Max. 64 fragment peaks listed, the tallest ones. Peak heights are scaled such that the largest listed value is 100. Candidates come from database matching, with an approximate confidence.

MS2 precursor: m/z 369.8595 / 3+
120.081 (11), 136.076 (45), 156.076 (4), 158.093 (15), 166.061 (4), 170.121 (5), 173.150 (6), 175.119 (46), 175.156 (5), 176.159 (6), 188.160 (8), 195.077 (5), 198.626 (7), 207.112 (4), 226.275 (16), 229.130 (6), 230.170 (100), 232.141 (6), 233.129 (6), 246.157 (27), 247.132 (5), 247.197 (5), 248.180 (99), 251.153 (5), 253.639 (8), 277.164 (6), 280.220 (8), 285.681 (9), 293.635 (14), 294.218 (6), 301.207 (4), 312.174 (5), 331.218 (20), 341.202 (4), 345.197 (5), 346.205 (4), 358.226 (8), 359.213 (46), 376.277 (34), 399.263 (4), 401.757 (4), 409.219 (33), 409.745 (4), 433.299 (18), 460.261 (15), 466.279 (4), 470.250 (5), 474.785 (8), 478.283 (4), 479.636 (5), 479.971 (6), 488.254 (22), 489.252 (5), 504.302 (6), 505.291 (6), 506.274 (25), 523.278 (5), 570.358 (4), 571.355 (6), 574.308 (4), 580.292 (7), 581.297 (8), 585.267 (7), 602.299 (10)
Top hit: (tmt)-EENPYAR, probability 99%
Modifications: a TMT 6/10/11-plex tag on the N-terminus
Elemental formula: C45[13C]4H75N12[15N]O16
Calculated mass: 1106.5559 Da
Mass error: +0.7 ppm
Explained intensity: 51%
Backbone bonds with an ion: 6 of 6
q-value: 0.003
Neutral mass: 1106.557 Da
Marked peaks: 175.12 -> y1; 246.16 -> y2; 409.22 -> y3; 506.27 -> y4; 253.64 -> y4++; 359.21 -> b1; 488.25 -> b2; 602.30 -> b3; 158.09 -> y1-NH3; 229.13 -> y2-NH3; 470.25 -> b2-H2O; 585.27 -> b3-NH3; 331.22 -> a1; 460.26 -> a2; 574.31 -> a3; 136.08 -> imm. Y; 230.17 -> intact tag

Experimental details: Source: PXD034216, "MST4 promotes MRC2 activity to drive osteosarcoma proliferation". The sample was taken from Homo sapiens. Recorded for this sample: strain: SaOS-2; material: osteosarcoma cells; tmt mix: MST4 overexpression and empty vector control, three replicates each. Proteolysis was carried out with trypsin. Peptides were fragmented with HCD and the spectra were recorded on Orbitrap Fusion.